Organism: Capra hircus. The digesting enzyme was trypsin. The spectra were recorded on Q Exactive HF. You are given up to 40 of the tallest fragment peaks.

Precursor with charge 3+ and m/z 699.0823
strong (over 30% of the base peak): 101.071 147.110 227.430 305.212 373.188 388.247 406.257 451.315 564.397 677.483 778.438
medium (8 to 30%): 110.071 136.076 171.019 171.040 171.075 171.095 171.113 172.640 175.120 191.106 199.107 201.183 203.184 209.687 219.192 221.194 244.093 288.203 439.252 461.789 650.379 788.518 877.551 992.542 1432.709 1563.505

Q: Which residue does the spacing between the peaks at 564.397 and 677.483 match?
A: That is a gap of 113.086, so it matches leucine or isoleucine (L/I) (residue mass 113.084).

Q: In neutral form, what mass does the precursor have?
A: 2094.225 Da, found by subtracting 1.00728 from the m/z and multiplying the difference by 3.

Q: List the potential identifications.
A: {"[+304.2054]-TPFQVDQVAQLLK[+304.2054]": "firm, 99%"}

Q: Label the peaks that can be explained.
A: y1+ +K[+304.2054] 451.315; y2+ +L 564.397; y3+ +L 677.483; b1+ +[+304.2054]-T 406.257; b3+ +PF 650.379; b4+ +Q 778.438; b6+ +VD 992.542; y4-NH3+ 788.518; PFQ internal 373.188; immonium Q 101.071; whole tag 305.212

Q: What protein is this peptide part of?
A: m7GpppX diphosphatase (A0A8C2RCQ1), residues 87 to 99 (other genes whose proteins hold it: 3).

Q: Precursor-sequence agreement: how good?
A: Calc. m/z 699.0839, error -2.3 ppm.

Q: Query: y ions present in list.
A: y1, y2 and y3.